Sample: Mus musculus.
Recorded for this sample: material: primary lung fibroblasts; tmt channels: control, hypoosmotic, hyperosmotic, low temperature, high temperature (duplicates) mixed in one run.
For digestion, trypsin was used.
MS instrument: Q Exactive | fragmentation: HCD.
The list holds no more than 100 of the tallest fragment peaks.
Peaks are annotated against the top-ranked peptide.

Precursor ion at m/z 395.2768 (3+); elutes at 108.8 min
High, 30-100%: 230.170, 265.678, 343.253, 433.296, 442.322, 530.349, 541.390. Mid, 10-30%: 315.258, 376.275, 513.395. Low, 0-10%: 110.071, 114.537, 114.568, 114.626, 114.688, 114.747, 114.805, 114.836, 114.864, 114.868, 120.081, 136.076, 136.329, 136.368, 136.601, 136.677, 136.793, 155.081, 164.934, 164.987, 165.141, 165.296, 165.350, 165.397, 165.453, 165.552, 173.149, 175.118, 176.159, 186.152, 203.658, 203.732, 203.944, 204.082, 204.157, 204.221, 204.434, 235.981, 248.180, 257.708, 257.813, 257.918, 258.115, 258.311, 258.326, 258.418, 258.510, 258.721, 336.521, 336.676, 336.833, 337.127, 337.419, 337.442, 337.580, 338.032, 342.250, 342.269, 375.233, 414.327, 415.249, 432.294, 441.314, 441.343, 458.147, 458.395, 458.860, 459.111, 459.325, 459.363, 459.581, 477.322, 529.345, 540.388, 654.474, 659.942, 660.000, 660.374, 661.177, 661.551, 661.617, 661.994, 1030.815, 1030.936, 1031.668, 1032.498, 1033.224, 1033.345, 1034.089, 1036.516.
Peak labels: 442.322 [b2], 433.296 [y2], 541.390 [b3], 530.349 [y3], 343.253 [b1], 230.170 [whole tag], 265.678 [y3++], 376.275 [y1], 315.258 [a1], 513.395 [a3], 414.327 [a2], 654.474 [b4], 155.081 [internal PG]
Leading candidate: (tmt)-IVVIPGK(tmt)
Confidence: 0.99
Mods: a TMT 6/10/11-plex tag on the N-terminus and a TMT 6/10/11-plex tag on K7
Formula: C51[13C]8H104N10[15N]2O12
Calculated mass: 1182.8106 Da
Mass error: -1.7 ppm
Explained intensity: 73%
Bond coverage: 6 of 6
Protein: Histone-arginine methyltransferase CARM1 (Carm1, Q9WVG6)
Protein positions: 236-242
Neutral mass: 1182.809 Da
Order not fixed by the main ion series: none